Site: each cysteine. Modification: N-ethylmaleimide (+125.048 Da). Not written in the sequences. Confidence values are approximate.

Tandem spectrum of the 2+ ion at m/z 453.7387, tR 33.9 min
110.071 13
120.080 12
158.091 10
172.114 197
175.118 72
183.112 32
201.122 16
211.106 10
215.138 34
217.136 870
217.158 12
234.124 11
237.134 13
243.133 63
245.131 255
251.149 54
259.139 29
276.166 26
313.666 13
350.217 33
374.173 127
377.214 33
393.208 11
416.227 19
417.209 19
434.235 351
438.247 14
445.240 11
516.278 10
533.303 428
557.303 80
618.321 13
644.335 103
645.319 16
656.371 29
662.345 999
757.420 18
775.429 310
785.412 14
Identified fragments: 175.118 -> y1+ +R | 276.166 -> y2+ +T | 377.214 -> y3+ +T | 434.235 -> y4+ +G | 533.303 -> y5+ +V | 662.345 -> y6+ +E | 775.429 -> y7+ +L | 245.131 -> b2+ +ML | 374.173 -> b3+ +E | 158.091 -> y1-NH3+ | 259.139 -> y2-NH3+ | 416.227 -> y4-H2O+ | 417.209 -> y4-NH3+ | 516.278 -> y5-NH3+ | 644.335 -> y6-H2O+ | 645.319 -> y6-NH3+ | 757.420 -> y7-H2O+ | 217.136 -> a2+ | 215.138 -> internal LE-CO | 243.133 -> internal LE
Rank 1: MLEVGTTR
Probability correct: 99%
Modified residues: none
Molecular formula: C37H67N11O13S
Precursor error: -1.3 ppm
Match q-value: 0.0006
Neutral mass: 905.463 Da
Order taken from the database: none

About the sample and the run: Species listed for the study: Yarrowia lipolytica and Rhodotorula toruloides. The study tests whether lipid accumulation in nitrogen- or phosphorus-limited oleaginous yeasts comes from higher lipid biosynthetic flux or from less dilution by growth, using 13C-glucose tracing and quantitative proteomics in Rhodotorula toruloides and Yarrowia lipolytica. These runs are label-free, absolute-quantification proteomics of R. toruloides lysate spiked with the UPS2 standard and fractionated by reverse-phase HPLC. Experimental condition: strain: IFO0880; material: cells; method: label-free data-dependent acquisition, Orbitrap Fusion Lumos. The proteins underwent trypsin digestion. Peptides were fragmented with HCD.